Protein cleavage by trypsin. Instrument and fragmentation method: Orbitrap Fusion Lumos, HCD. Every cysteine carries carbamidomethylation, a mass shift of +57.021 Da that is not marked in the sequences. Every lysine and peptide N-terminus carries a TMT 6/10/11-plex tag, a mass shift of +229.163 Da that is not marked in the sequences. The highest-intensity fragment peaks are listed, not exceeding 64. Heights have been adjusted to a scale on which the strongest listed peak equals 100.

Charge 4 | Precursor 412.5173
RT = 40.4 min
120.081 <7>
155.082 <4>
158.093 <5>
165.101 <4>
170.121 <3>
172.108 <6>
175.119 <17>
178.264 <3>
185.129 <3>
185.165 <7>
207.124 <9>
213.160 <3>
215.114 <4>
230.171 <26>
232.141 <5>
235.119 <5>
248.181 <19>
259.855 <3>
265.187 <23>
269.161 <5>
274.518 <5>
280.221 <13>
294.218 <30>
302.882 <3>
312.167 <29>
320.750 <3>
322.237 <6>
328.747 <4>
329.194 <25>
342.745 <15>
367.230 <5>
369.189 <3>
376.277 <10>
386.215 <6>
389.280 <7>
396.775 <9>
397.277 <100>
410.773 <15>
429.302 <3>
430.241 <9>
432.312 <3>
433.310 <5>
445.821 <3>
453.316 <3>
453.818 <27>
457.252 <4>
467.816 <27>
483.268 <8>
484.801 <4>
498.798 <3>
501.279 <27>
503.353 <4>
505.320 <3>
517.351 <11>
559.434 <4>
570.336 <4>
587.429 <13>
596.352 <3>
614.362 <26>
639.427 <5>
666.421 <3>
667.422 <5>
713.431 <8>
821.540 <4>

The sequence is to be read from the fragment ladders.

The precursor ion (m/z 412.5173, charge 4+) has a neutral mass of 1646.040 Da.

y ladder (C-terminus first), start = water + proton (19.018):
y1 175.119: +156.101 = R
y2 232.141: +57.022 = G
y3 329.194: +97.053 = P
y4 430.241: +101.047 = T
y5 501.279: +71.038 = A
y6 614.362: +113.083 = L/I
y7 713.431: +99.069 = V
Whole peptide (MH+) minus the last y ion: 933.62 = an open gap

For the b series, read from the N-terminus and start from a proton (1.007):
b1 587.429: +586.422 = K(+229.16) with the terminal +229.16
b3 821.540: +234.111 = a gap, perhaps A + Y, or F + S, or H + P

Given the precursor mass, the b ion at 821.540 and the y ion at 713.431 break bonds that are 113.08 apart: L/I

These singly charged ions give only part of the sequence: K{234.111}LVLATPGR. L = Leu or Ile.

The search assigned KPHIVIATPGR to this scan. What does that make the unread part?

Gap 234.111 -> PH (234.112)
Whole peptide: calculated 1646.040 Da, measured 1646.040.

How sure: 99%
Fragment matches: y1 175.119, y2 232.141, y3 329.194, y3^2 165.101, y4 430.241, y5 501.279, y6 614.362, y7 713.431, b1 587.429, b1^2 294.218, b2^2 342.745, b3 821.540, b3^3 274.518, b4^2 467.816, b5^2 517.351, y1-NH3 158.093, y2-NH3 215.114, y3-NH3 312.167, y5-H2O 483.268, y6-H2O 596.352, a1 559.434, internal-PG 155.082, internal-IA 185.129, internal-IV-CO 185.165, internal-PH-CO 207.124, internal-IV 213.160, internal-PH 235.119, whole tag 230.171